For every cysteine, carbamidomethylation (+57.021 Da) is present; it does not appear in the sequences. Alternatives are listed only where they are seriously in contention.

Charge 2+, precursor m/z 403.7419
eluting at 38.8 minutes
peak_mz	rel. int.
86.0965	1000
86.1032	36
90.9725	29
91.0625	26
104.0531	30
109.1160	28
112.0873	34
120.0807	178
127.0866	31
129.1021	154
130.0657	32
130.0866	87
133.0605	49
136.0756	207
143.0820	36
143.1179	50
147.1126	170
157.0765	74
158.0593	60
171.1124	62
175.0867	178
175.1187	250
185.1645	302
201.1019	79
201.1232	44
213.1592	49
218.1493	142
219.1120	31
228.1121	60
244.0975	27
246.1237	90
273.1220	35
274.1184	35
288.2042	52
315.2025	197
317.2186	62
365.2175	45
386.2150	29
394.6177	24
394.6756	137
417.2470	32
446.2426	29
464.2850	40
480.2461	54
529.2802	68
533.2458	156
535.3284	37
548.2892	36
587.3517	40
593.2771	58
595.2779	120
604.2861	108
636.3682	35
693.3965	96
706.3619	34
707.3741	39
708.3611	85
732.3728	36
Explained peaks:
  147.1126 y1 +K
  218.1493 y2 +A
  317.2186 y3 +V
  464.2850 y4 +F
  535.3284 y5 +A
  636.3682 y6 +T
  693.3965 y7 +G
  171.1124 b2 +IG
  129.1021 y1-H2O
  130.0866 y1-NH3
  201.1232 y2-NH3
  143.1179 a2
  86.0965 Imm-L/I
  120.0807 Imm-F
Best match: IGTAFVAK
Reliability: 99%
Runners-up: -
Formula: C38H63N9O10
Monoisotopic mass: 805.4698 Da
Explained intensity: 40%
Bond coverage: 7 of 7
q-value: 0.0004
Protein: Extra-cytoplasmic solute receptor protein (bug, Q1LBZ3)
Position in protein: 76-83
Taxon: Cupriavidus metallidurans
Observed mass: 805.469 Da

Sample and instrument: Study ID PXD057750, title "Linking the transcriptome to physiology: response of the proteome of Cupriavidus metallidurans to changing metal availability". The sample was obtained from Cupriavidus metallidurans CH34. The sample: medium: Tris-buffered mineral salt medium with sodium gluconate. Protein cleavage by trypsin. Mass spectrometer: Orbitrap Exploris 480. Fragmentation method: HCD.